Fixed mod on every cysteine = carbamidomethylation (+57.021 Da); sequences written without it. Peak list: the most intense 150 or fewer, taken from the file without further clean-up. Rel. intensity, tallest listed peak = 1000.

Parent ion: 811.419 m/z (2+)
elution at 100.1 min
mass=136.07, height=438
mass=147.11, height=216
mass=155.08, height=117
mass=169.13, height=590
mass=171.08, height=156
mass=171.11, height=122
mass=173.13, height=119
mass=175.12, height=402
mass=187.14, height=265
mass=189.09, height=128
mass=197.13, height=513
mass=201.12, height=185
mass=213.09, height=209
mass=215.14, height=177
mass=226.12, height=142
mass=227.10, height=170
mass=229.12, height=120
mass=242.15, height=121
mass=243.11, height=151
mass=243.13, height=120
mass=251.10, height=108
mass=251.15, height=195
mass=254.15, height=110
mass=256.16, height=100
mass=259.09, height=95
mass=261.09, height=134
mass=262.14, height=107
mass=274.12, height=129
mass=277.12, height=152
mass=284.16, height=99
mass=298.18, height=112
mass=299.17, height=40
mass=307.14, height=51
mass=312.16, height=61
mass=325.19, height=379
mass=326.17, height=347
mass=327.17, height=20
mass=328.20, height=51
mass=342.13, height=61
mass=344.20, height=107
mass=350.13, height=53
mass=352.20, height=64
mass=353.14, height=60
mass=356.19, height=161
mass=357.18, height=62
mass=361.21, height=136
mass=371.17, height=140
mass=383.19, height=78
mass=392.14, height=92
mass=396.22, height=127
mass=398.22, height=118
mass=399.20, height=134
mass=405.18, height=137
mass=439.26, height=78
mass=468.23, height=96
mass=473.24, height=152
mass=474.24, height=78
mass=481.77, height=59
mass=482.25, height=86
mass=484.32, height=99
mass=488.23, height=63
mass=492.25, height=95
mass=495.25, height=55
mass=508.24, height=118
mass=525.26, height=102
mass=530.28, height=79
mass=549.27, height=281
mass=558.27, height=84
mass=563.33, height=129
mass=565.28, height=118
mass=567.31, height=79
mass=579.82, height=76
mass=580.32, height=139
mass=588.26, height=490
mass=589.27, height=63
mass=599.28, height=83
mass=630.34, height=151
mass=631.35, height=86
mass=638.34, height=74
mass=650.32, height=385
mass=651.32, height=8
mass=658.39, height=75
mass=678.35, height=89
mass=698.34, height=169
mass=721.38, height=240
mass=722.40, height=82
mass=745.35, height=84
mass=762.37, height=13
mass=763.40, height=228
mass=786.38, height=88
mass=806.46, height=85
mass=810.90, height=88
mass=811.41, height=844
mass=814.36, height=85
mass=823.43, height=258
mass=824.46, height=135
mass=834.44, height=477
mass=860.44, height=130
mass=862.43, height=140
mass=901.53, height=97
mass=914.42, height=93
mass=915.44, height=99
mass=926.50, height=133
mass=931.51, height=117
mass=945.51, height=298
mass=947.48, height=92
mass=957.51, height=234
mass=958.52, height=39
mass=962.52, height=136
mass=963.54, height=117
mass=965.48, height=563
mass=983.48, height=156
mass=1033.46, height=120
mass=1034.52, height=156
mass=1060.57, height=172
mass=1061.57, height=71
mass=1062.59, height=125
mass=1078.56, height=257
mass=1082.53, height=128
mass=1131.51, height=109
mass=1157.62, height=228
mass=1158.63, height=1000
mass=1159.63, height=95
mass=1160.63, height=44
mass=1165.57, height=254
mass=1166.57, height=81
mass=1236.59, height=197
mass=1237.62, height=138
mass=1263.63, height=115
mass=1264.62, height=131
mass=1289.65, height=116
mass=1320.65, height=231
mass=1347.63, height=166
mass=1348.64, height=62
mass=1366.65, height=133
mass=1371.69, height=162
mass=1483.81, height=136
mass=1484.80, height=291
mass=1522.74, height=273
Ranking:
1. STIGGQIMALTGMVDK (very strong)
Calculated monoisotopic mass: 1620.8215 Da; Backbone bonds with an ion: 13 of 15; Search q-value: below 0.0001; Order not shown by the fragments: S1-T2, G5-Q6
Fragment ions: y1 = 147.11, b2-H2O = 171.08, b2 = 189.09, y2 = 262.14, b3-H2O = 284.16, y3 = 361.21, y4-H2O = 474.24, y4 = 492.25, y5 = 549.27, y6 = 650.32, y6 M+1 = 651.32, y7 = 763.40, parent²⁺ = 811.41, y8 = 834.44, y9 = 965.48, y10 = 1078.56, y12 = 1263.63, y13 = 1320.65

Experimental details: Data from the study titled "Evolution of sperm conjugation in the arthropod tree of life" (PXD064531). Proteolytic enzyme: trypsin. MS/MS acquired on Orbitrap Fusion Lumos.